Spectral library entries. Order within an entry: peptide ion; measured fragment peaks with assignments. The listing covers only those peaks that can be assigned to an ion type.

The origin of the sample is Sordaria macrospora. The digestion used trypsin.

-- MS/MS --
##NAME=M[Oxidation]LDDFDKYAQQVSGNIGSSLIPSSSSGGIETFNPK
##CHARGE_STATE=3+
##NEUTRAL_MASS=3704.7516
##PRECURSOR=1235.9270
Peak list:
259.104 [0.012] SGN internal
261.127 [0.013] b(2)
358.211 [0.013] y(3)
372.187 [0.015] QVSG internal
376.154 [0.012] b(3)
491.176 [0.013] b(4)
606.326 [0.030] y(5)
735.370 [0.027] y(6)
753.271 [0.013] b(6)
881.373 [0.010] b(7)
905.475 [0.015] y(8)
962.492 [0.037] y(9)
980.442 [0.016] b(8)-CH4SO
1044.433 [0.037] b(8)
1049.528 [0.021] y(10)
1051.482 [0.024] b(9)-CH4SO
1115.468 [0.045] b(9)
1136.555 [0.042] y(11)
1223.594 [0.040] y(12)
1243.533 [0.057] b(10)
1307.596 [0.010] b(11)-CH4SO
1310.623 [0.044] y(13)
1371.596 [0.078] b(11)
1389.658 [0.043] y(14)-H2O
1407.674 [1.000] y(14)
1470.660 [0.068] b(12)
1520.760 [0.093] y(15)
1557.673 [0.015] b(13)
1728.758 [0.029] b(15)
1841.848 [0.113] b(16)
1864.938 [0.038] y(19)
1898.865 [0.013] b(17)
2055.920 [0.012] b(19)-NH3
2167.994 [0.017] b(20)-H2O
Certainty: 0.99

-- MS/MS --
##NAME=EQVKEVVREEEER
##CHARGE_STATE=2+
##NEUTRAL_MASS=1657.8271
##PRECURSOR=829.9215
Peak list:
175.119 [0.428] y(1)
228.171 [0.031] VK internal
240.098 [0.048] b(2)-H2O
258.109 [0.102] b(2)
304.161 [0.651] y(2)
339.166 [0.029] b(3)-H2O
433.204 [0.135] y(3)
562.249 [0.090] y(4)
596.302 [0.027] b(5)-H2O
691.289 [0.081] y(5)
765.402 [0.236] y(12) 2+
820.916 [1.000] p-H2O 2+
821.406 [0.399] p-NH3 2+
929.440 [0.031] y(7)-NH3
1097.601 [0.075] b(9)
1157.533 [0.099] y(9)-NH3
1226.622 [0.149] b(10)
1337.683 [0.046] b(11)-H2O
1355.677 [0.482] b(11)
Certainty: 0.99

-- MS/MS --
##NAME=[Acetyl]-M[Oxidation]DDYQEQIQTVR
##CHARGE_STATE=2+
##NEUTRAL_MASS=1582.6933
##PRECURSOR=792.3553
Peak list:
136.076 [0.191] imm(Y)
158.092 [0.020] y(1)-NH3
162.058 [0.059] a(1)
175.119 [0.272] y(1)
190.053 [1.000] b(1)
231.062 [0.029] DD internal
241.082 [0.039] b(2)-CH4SO
258.108 [0.074] QE internal
274.187 [0.102] y(2)
292.129 [0.076] YQ internal
305.079 [0.070] b(2)
356.109 [0.066] b(3)-CH4SO
368.154 [0.026] QEQ-H2O internal
375.235 [0.327] y(3)
386.167 [0.050] QEQ internal
394.125 [0.056] DDY internal
402.096 [0.027] b(3)-H2O
420.107 [0.397] b(3)
421.170 [0.030] YQE internal
485.282 [0.048] y(4)-H2O
486.267 [0.045] y(4)-NH3
492.269 [0.023] y(8)-H2O 2+
503.293 [0.469] y(4)
522.183 [0.041] DDYQ internal
555.176 [0.045] a(4)
565.159 [0.018] b(4)-H2O
583.171 [0.143] b(4)
616.377 [0.308] y(5)
693.216 [0.021] b(5)-H2O
711.222 [0.034] b(5)
726.430 [0.018] y(6)-H2O
727.410 [0.053] y(6)-NH3
744.437 [0.398] y(6)
776.273 [0.024] b(6)-CH4SO
822.260 [0.027] b(6)-H2O
840.272 [0.121] b(6)
855.467 [0.065] y(7)-H2O
856.453 [0.048] y(7)-NH3
873.479 [0.729] y(7)
984.514 [0.126] y(8)-NH3
1001.534 [0.624] y(8)
1081.419 [0.049] b(8)
1147.578 [0.034] y(9)-NH3
1164.602 [0.288] y(9)
1279.626 [0.098] y(10)
1376.637 [0.038] y(11)-H2O
1377.618 [0.045] y(11)-NH3
1394.649 [0.279] y(11)
Certainty: 0.99

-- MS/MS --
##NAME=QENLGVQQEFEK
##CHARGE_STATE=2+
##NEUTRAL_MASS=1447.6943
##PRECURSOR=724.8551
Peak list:
101.070 [0.109] a(1)
102.055 [0.045] imm(E)
120.081 [0.061] imm(F)
129.102 [0.112] y(1)-H2O
130.086 [0.056] y(1)-NH3
147.113 [0.141] y(1)
200.139 [0.102] NL-CO internal
228.134 [0.058] NL internal
230.112 [0.139] a(2)
240.097 [0.193] b(2)-H2O
241.081 [0.212] b(2)-NH3
257.126 [0.041] QQ internal
258.108 [0.231] b(2)
258.144 [0.099] y(2)-H2O
276.155 [0.105] y(2)
277.120 [0.022] EF internal
285.155 [0.032] NLG internal
354.138 [0.117] b(3)-H2O
355.125 [0.635] b(3)-NH3
372.150 [0.140] b(3)
423.227 [0.139] y(3)
467.222 [0.080] b(4)-H2O
468.207 [0.149] b(4)-NH3
524.245 [0.058] b(5)-H2O
525.227 [0.174] b(5)-NH3
542.260 [0.032] b(5)
552.267 [0.146] y(4)
623.313 [0.036] b(6)-H2O
624.303 [0.024] b(6)-NH3
662.307 [0.033] y(5)-H2O
663.294 [0.096] y(5)-NH3
680.326 [0.134] y(5)
715.849 [0.179] p-H2O 2+
751.365 [0.033] b(7)-H2O
790.367 [0.132] y(6)-H2O
791.355 [0.238] y(6)-NH3
808.378 [0.366] y(6)
907.453 [0.203] y(7)
947.436 [0.038] y(8)-NH3
964.471 [1.000] y(8)
1077.550 [0.155] y(9)
1174.576 [0.043] y(10)-NH3
1191.597 [0.311] y(10)
1284.597 [0.031] b(11)-H2O
Certainty: 0.99